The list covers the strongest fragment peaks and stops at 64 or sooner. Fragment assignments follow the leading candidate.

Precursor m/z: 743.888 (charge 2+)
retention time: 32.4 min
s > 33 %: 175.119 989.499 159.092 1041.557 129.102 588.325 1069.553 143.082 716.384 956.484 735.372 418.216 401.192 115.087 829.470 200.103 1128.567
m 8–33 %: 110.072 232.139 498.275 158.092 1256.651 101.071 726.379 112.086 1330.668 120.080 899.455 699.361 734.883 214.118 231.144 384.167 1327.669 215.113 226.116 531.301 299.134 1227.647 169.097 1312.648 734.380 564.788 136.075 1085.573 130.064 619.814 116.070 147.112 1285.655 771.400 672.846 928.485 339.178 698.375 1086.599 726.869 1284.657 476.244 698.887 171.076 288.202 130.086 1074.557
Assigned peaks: y1 (175.119), y2 (232.139), y3 (418.216), y4 (531.301), y5 (588.325), y6 (716.384), y7 (829.470), y8 (989.499), y11^2+ (672.846), b2 (143.082), b3 (214.118), b5 (498.275), b7 (771.400), b8 (899.455), b9 (956.484), b10 (1069.553), b12 (1312.648), y1-NH3 (158.092), y2-NH3 (215.113), y3-NH3 (401.192), y6-NH3 (699.361), y9-NH3 (1128.567), y9-NH3^2+ (564.788), y10-NH3 (1256.651), y11-NH3 (1327.669), b11-NH3^2+ (619.814), a2 (115.087), a10 (1041.557), a12 (1284.657), precursor-H2O^2+ (734.883), precursor-NH3^2+ (735.372), int. AQ (200.103), immonium Q (101.071), immonium R-NH3 (112.086), immonium W (159.092), a12 isotope (1285.655)
Putative peptide: AAAQRC[Carbamidomethyl]LQGLWGR
Certainty: firm
Calculated mass: 1485.7623 Da
Neutral mass: 1485.761 Da
Order not shown by the fragments: Q4-R5

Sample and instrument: Experimental condition: run type: standard. Fragmentation technique: HCD. Source: synthetic peptides.